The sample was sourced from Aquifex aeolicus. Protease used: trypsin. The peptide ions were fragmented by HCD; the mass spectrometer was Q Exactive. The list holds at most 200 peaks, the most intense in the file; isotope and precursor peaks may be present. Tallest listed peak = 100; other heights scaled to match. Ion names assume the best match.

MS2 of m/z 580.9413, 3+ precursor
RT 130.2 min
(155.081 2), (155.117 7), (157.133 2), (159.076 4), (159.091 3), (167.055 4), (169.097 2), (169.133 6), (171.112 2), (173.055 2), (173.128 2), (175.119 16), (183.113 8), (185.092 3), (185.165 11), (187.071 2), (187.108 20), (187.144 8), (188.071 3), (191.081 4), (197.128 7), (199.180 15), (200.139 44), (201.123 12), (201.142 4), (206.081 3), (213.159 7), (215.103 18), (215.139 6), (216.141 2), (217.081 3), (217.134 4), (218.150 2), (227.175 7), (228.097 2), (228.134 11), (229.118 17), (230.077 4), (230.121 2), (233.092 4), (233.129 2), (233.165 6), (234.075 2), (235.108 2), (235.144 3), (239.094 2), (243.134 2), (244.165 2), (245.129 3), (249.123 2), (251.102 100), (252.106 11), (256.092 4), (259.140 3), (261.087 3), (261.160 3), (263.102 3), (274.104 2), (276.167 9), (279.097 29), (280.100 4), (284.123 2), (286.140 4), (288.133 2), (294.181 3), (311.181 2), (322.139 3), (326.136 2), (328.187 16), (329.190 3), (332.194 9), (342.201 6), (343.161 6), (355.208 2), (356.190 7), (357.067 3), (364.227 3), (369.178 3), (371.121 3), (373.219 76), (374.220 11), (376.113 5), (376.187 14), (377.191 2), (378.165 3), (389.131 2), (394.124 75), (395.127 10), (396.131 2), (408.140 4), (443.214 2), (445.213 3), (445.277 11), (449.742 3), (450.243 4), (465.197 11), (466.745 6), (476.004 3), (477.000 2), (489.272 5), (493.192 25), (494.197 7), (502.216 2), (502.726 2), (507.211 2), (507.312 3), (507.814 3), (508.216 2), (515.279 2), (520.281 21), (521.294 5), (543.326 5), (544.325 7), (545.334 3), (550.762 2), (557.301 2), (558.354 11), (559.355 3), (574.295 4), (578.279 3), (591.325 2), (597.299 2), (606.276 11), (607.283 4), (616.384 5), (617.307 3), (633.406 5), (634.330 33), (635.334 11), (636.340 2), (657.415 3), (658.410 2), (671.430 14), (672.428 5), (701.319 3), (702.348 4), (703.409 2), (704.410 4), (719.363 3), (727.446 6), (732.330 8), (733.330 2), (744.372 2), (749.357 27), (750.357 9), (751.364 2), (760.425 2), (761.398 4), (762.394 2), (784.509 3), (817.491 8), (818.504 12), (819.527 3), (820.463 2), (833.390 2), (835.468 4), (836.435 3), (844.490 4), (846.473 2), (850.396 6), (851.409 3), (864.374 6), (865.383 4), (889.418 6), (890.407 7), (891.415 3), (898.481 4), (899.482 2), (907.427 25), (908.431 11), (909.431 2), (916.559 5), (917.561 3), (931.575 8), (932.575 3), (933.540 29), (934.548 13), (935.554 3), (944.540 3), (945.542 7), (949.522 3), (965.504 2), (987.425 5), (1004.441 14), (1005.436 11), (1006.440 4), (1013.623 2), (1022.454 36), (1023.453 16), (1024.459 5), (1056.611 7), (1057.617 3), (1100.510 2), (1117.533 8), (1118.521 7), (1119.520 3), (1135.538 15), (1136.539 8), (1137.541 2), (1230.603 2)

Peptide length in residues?
15 residues.

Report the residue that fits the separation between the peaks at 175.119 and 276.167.
The residue matching the gap of 101.048 is threonine (T), residue mass 101.048.

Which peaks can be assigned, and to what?
y1	175.12
y2	276.17
y3	373.22
y5	634.33
y6	749.36
y8	907.43
y9	1022.45
y10	1135.54
b2	279.10
b3	394.12
b4	493.19
b5	606.28
b6	719.36
y2-NH3	259.14
y3-H2O	355.21
y3-NH3	356.19
y5-NH3	617.31
y6-NH3	732.33
y8-H2O	889.42
y8-NH3	890.41
y8-H2O²⁺	445.21
y9-H2O	1004.44
y9-H2O²⁺	502.73
y10-H2O	1117.53
y11-H2O	1230.60
b2-H2O	261.09
b3-H2O	376.11
a2	251.10
a4	465.20
a5	578.28
int GT	159.08
int DG	173.06
int VI-CO	185.17
int DV-CO	187.11
int IL-CO	199.18
int LD-CO	201.12
int VI	213.16
int DV	215.10
int TD	217.08
int FP-CO	217.13
int IL	227.18
int LD	229.12
int DN	230.08
int FP	245.13
int DGT-H2O	256.09
int DGT	274.10
int LDG	286.14
int DVI	328.19
int ILD	342.20
int YDV	378.17
int DGTD	389.13
int LD+i	230.12
a2+i	252.11
b2+i	280.10
int DVI+i	329.19
y3+i	374.22
b3+i	395.13
b3+2i	396.13
b4+i	494.20
b5+i	607.28
y5+i	635.33
y5+2i	636.34
y6-NH3+i	733.33
y6+i	750.36
y6+2i	751.36
y8-NH3+i	891.42
y8+i	908.43
y8+2i	909.43
y9-H2O+i	1005.44
y9-H2O+2i	1006.44
y9+i	1023.45
y9+2i	1024.46
y10+i	1136.54
y10+2i	1137.54

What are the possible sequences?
{"DYDVILDGTDNFPTR": "99%"}

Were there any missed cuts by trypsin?
No site was missed.